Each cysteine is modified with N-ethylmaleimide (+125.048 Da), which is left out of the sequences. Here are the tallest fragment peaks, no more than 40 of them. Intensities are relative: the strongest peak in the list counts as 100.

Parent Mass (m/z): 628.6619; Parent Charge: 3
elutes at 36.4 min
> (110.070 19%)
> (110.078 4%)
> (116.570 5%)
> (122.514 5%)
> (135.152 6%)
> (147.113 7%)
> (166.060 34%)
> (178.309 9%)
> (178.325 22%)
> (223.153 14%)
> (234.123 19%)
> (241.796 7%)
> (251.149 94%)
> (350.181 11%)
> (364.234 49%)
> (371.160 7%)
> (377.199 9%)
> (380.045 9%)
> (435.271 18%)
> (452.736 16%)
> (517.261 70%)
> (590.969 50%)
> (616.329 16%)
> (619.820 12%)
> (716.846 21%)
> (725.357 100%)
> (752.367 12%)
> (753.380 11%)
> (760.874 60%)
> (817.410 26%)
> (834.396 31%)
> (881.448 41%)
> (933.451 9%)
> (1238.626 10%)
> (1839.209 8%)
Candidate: IHLAPNSNGVGAHVPTGDK
Reliability: 99%
PTMs: none
Formula: C81H130N26O26
Calculated mass: 1882.9650 Da
Backbone bonds with an ion: 11 of 18
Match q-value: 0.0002
Protein's organism: Rhodotorula toruloides
Stretches of unproven order: P5-N6, S7-G9, G11-A12, P15-D18
Explained peaks: {"110.070": "immonium H", "147.113": "y1", "223.153": "a2", "251.149": "b2", "364.234": "b3", "377.199": "y7++", "435.271": "b4", "452.736": "b9++", "517.261": "y5", "590.969": "y18+++", "616.329": "y6", "619.820": "y13++", "716.846": "y15-NH3++", "725.357": "y15++", "752.367": "y16-NH3++", "753.380": "y7", "760.874": "y16++", "817.410": "y17++", "881.448": "y9", "1238.626": "y13"}

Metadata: Species in the dataset: Yarrowia lipolytica and Rhodotorula toruloides. Recorded for this sample: strain: IFO0880; material: cells; method: label-free data-dependent acquisition, Orbitrap Fusion Lumos. Digestion enzyme: trypsin. Fragmentation | HCD.